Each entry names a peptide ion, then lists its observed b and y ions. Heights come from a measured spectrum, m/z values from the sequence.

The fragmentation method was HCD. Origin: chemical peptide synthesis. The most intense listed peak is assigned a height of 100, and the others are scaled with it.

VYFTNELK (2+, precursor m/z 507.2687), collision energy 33
[147.113,10] [y1]
[260.197,14] [y2]
[263.139,20] [b2]
[389.239,6] [y3]
[503.282,15] [y4]
[604.330,32] [y5]
[751.398,100] [y6]
[914.462,31] [y7]

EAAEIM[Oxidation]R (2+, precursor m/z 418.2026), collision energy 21
[175.119,19] [y1]
[201.087,45] [b2]
[272.124,3] [b3]
[282.644,6] [y4(2+)]
[318.163,45] [y5(2+)]
[322.154,60] [y2]
[353.681,5] [y6(2+)]
[435.238,100] [y3]
[564.281,43] [y4]
[635.318,38] [y5]
[706.355,5] [y6]

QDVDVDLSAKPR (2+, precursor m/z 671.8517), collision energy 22
[244.093,50] [b2]
[272.172,83] [y2]
[343.161,50] [b3]
[400.267,17] [y3]
[458.188,50] [b4]
[471.304,17] [y4]
[550.309,100] [y10(2+)]
[557.257,33] [b5]
[558.336,67] [y5]
[607.822,17] [y11(2+)]
[786.447,100] [y7]
[885.515,50] [y8]
[1000.542,67] [y9]
[1099.611,50] [y10]

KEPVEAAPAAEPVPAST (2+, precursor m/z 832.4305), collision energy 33
[120.066,1] [y1]
[207.098,13] [y2]
[258.145,4] [b2]
[278.135,4] [y3]
[355.198,1] [b3]
[375.187,100] [y4]
[411.721,2] [b8(2+)]
[447.240,2] [b9(2+)]
[454.266,5] [b4]
[474.256,2] [y5]
[482.759,2] [b10(2+)]
[547.280,3] [b11(2+)]
[571.309,7] [y6]
[583.309,4] [b5]
[595.806,2] [b12(2+)]
[654.346,6] [b6]
[725.383,24] [b7]
[822.436,4] [b8]
[893.473,6] [b9]
[939.478,2] [y10]
[964.510,7] [b10]
[1093.552,21] [b11]
[1190.605,2] [b12]
[1289.674,18] [b13]

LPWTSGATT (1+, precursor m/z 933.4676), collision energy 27
[211.144,41] [b2]
[221.113,8] [y2]
[349.172,2] [y4]
[397.223,73] [b3]
[436.204,13] [y5]
[498.271,84] [b4]
[537.251,40] [y6]
[585.303,39] [b5]
[642.325,29] [b6]
[713.362,100] [b7]
[723.331,25] [y7]
[814.409,61] [b8]
[820.384,81] [y8]

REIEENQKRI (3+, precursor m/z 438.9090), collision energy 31
[272.682,4] [y4(2+)]
[286.151,36] [b2]
[288.203,19] [y2]
[329.164,2] [b5(2+)]
[329.703,9] [y5(2+)]
[399.235,83] [b3]
[416.298,40] [y3]
[528.278,100] [b4]
[544.357,34] [y4]
[657.320,47] [b5]
[658.399,19] [y5]
[771.363,19] [b6]
[787.442,9] [y6]
[899.422,4] [b7]
[916.485,4] [y7]
[1029.569,4] [y8]

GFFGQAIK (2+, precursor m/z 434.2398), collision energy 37
[147.113,63] [y1]
[205.097,48] [b2]
[260.197,52] [y2]
[331.234,50] [y3]
[332.195,4] [y6(2+)]
[459.293,9] [y4]
[516.314,100] [y5]
[663.382,66] [y6]

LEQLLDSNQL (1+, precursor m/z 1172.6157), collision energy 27
[243.134,11] [b2]
[260.160,8] [y2]
[371.193,78] [b3]
[374.203,7] [y3]
[461.235,5] [y4]
[484.277,91] [b4]
[576.262,14] [y5]
[597.361,69] [b5]
[689.346,34] [y6]
[712.388,58] [b6]
[799.420,38] [b7]
[802.430,22] [y7]
[913.463,42] [b8]
[930.489,37] [y8]
[1041.521,100] [b9]
[1059.532,4] [y9]

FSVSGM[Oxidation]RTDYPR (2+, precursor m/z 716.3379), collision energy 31
[175.119,13] [y1]
[235.108,7] [b2]
[272.172,9] [y2]
[404.209,2] [y6(2+)]
[435.235,100] [y3]
[549.753,1] [y9(2+)]
[550.262,4] [y4]
[599.288,1] [y10(2+)]
[642.804,2] [y11(2+)]
[651.310,5] [y5]
[997.441,37] [b9]
[1160.504,4] [b10]

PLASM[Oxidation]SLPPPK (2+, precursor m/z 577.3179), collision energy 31
[147.113,3] [y1]
[211.144,41] [b2]
[244.166,19] [y2]
[282.181,16] [b3]
[341.218,38] [y3]
[369.213,4] [b4]
[393.215,1] [y7(2+)]
[436.731,3] [y8(2+)]
[438.271,100] [y4]
[472.250,1] [y9(2+)]
[516.249,2] [b5]
[528.792,3] [y10(2+)]
[551.355,3] [y5]
[603.281,7] [b6]
[638.387,6] [y6]
[716.365,16] [b7]
[785.423,5] [y7]
[813.417,4] [b8]
[872.455,16] [y8]
[910.470,2] [b9]
[943.492,37] [y9]
[1056.576,10] [y10]